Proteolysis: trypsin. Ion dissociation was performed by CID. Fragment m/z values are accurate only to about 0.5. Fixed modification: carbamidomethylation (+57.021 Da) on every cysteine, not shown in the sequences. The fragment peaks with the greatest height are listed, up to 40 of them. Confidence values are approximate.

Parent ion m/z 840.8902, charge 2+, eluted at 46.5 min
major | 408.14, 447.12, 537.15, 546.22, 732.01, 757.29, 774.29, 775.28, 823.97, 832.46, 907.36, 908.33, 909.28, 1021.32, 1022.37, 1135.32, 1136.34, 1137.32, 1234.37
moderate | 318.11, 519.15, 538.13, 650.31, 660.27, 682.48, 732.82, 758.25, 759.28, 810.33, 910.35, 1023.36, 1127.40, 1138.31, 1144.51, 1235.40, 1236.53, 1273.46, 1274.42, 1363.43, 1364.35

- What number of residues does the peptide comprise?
  A total of 14 residues.

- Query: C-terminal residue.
  K, lysine.

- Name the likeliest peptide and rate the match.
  {"FAVEVNNPCLETCK": "99%"}

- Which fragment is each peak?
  {"b3": 318.11, "y3": 408.14, "b4": 447.12, "y4-H2O": 519.15, "y4": 537.15, "y4 isotope": 538.13, "b5": 546.22, "y5": 650.31, "b6": 660.27, "y11++": 682.48, "y12++": 732.01, "b7-NH3": 757.29, "b7-NH3 isotope": 758.25, "b7": 774.29, "y6": 810.33, "y7": 907.36, "y7 isotope": 908.33, "y8": 1021.32, "b10-NH3": 1127.40, "y9": 1135.32, "y9 isotope": 1136.34, "b10": 1144.51, "y10": 1234.37, "y10 isotope": 1235.40, "b11": 1273.46, "y11": 1363.43, "y11 isotope": 1364.35}

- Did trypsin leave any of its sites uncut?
  Missed sites: 0.

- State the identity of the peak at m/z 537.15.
  m/z 537.15 corresponds to y4, i.e. the last 4 residues (ETCK), charge 1+.